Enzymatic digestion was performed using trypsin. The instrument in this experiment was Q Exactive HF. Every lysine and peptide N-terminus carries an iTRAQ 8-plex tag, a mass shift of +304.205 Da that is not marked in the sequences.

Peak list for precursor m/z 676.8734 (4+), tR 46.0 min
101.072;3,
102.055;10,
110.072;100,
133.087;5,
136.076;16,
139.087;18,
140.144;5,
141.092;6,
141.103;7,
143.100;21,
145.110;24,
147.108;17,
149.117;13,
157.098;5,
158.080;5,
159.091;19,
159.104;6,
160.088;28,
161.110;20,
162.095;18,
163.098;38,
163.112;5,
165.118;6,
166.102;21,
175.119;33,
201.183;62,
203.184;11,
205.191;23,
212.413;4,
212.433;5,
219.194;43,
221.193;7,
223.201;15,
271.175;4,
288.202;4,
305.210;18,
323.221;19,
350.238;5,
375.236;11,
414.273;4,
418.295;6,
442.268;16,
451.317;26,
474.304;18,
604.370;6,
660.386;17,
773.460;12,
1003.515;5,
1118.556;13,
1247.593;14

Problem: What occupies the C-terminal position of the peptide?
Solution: It is arginine (R).

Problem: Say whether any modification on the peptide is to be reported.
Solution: No modifications to list.

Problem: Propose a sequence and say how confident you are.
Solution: EKEVLLHEDDDLWVSLR (confidence 99%)

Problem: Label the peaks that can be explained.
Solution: 102.06 -> imm. E | 110.07 -> imm. H | 159.09 -> imm. W | 175.12 -> y_1 | 271.18 -> y_2-NH3 | 288.20 -> y_2 | 375.24 -> y_3 | 474.30 -> y_4 | 604.37 -> b_5^2 | 660.39 -> y_5 | 773.46 -> y_6 | 1003.52 -> y_8 | 1118.56 -> y_9 | 1247.59 -> y_10

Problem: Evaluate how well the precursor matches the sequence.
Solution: Expected m/z 676.8746; deviation -1.8 ppm.

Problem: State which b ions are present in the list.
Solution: b5.